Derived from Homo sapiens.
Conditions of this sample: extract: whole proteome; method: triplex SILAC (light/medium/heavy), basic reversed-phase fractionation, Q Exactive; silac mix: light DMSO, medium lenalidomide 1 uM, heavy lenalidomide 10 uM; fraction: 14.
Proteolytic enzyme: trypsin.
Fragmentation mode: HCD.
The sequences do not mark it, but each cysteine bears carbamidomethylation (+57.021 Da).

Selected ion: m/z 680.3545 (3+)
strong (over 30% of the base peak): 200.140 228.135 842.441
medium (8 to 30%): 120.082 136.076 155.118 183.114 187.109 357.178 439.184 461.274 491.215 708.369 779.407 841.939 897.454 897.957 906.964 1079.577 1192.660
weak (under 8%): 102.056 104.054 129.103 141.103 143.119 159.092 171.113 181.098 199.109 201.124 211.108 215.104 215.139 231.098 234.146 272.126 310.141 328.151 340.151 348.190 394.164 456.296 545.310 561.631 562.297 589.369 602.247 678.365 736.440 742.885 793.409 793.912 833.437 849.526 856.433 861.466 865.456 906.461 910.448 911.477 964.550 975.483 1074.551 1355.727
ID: NIEPTEYIDDLFKLNSK
P(correct): 99%
Mass error: +7.7 ppm
Share of listed intensity explained: 72%
From protein: Rap guanine nucleotide exchange factor 6 (RAPGEF6, Q8TEU7)
Taxon: Homo sapiens
Order taken from the database: N1-I2, S16-K17
Fragment ions: 200.14 is a2; 228.14 is b2; 842.44 is y14(2+) 13C; 841.94 is y14(2+); 897.96 is y15-18(2+) 13C; 1079.58 is y9; 120.08 is immonium F; 897.45 is y15-18(2+); 357.18 is b3; 136.08 is immonium Y; 1192.66 is y10; 906.96 is y15(2+) 13C; 491.22 is internal PTEY; 461.27 is y4; 171.11 is internal PT-28; 310.14 is internal EPT-18; 102.06 is immonium E; 348.19 is y3; 736.44 is y6; 1355.73 is y11; 589.37 is y5; 793.91 is y13(2+) 13C; 678.37 is y11(2+); 199.11 is internal PT; 964.55 is y8; 231.10 is internal TE; 234.15 is y2; 328.15 is internal EPT; 211.11 is b2-17; 906.46 is y15(2+); 129.10 is y1-18; 742.89 is y12(2+); 561.63 is y14(3+); 181.10 is internal PT-18; 793.41 is y13(2+); 340.15 is b3-17; 394.16 is internal TEY; 849.53 is y7
Probably mixed in: GPDPDSLSSQFMAYIEQR (3+), giving 545.31 is y4; 708.37 is y5; 779.41 is y6; 910.45 is y7